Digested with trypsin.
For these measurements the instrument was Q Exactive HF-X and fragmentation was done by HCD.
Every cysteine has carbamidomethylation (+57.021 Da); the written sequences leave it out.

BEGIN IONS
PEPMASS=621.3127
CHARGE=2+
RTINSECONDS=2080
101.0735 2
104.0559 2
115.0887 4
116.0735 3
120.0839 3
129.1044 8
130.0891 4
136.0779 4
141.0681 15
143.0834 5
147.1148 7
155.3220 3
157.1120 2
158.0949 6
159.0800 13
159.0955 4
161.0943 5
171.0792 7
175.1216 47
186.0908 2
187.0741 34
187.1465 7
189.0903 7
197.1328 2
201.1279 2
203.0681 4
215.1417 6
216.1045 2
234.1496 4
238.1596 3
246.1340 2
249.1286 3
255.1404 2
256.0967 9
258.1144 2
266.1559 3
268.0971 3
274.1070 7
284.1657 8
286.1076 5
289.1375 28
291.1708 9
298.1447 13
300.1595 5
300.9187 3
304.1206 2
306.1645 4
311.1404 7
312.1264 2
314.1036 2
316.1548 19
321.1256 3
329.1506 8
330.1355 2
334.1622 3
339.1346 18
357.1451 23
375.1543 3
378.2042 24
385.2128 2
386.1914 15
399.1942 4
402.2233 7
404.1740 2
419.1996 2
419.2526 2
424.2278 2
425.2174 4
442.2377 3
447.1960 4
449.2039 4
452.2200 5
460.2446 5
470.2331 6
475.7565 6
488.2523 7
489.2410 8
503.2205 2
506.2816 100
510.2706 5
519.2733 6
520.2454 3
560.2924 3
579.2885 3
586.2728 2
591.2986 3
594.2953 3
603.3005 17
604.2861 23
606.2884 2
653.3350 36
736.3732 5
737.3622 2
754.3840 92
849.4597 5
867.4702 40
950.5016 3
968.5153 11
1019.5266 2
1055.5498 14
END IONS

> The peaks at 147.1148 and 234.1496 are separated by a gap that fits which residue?
Between the peaks lies a gap of 87.0348, matching serine (S), for which the residue mass is 87.0320.

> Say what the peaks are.
147.1148: y1, 234.1496: y2, 291.1708: y3, 378.2042: y4, 653.3350: y6, 754.3840: y7, 867.4702: y8, 968.5153: y9, 1055.5498: y10, 187.0741: b2, 274.1070: b3, 375.1543: b4, 129.1044: y1-H2O, 130.0891: y1-NH3, 488.2523: y5-H2O, 489.2410: y5-NH3, 736.3732: y7-H2O, 737.3622: y7-NH3, 849.4597: y8-H2O, 950.5016: y9-H2O, 475.7565: y9-H2O++, 519.2733: y10-H2O++, 256.0967: b3-H2O, 357.1451: b4-H2O, 470.2331: b5-H2O, 159.0800: a2, 286.1076: internal-DST-H2O, 304.1206: internal-DST, 101.0735: Imm-Q, 120.0839: Imm-F

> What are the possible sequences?
ADSTLTFQSGSK, almost certain, 99%